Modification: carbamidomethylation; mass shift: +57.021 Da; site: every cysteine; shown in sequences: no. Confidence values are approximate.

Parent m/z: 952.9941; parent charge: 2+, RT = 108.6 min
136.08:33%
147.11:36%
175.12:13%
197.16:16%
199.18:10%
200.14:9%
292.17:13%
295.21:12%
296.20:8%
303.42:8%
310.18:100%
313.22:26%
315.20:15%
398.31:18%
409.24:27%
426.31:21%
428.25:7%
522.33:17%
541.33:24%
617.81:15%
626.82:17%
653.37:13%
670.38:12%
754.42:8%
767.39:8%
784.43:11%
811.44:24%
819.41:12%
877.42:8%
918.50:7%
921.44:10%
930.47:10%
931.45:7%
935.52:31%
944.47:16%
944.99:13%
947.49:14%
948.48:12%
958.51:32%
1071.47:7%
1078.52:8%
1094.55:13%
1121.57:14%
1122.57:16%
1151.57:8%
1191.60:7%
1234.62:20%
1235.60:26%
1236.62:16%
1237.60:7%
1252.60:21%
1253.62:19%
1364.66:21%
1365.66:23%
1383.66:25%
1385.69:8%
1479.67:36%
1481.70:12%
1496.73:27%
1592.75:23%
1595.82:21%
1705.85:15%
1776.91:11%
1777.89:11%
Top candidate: KALLDENYFGTMLVYK (0.99)
PTMs: none; Monoisotopic mass: 1903.9754 Da; Precursor error: -0.9 ppm; Bond coverage: 15 of 15; Taxon: Bacillus atrophaeus
Fragment matches: 136.08 -> immonium Y, 147.11 -> y1, 200.14 -> b2, 292.17 -> y2-H2O, 295.21 -> b3-H2O, 296.20 -> b3-NH3, 310.18 -> y2, 313.22 -> b3, 398.31 -> a4, 409.24 -> y3, 426.31 -> b4, 522.33 -> y4, 541.33 -> b5, 617.81 -> b11-H2O^2, 626.82 -> b11^2, 653.37 -> y5, 670.38 -> b6, 754.42 -> y6, 767.39 -> b7-NH3, 784.43 -> b7, 811.44 -> y7, 930.47 -> b8-NH3, 944.47 -> parent-NH3^2, 947.49 -> b8, 958.51 -> y8, 1094.55 -> b9, 1121.57 -> y9, 1122.57 -> y9 M+1, 1151.57 -> b10, 1234.62 -> b11-H2O, 1235.60 -> y10, 1252.60 -> b11, 1364.66 -> y11, 1365.66 -> b12-H2O, 1383.66 -> b12, 1479.67 -> y12, 1496.73 -> b13, 1592.75 -> y13, 1595.82 -> b14, 1705.85 -> y14, 1776.91 -> y15

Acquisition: The sample under study is from Bacillus atrophaeus ATCC 9372. Sample details: strain: ATCC 9372; material: spores; extract: SDS-PAGE single band, trypsin digest. The digesting enzyme was trypsin. Instrument | Q Exactive HF.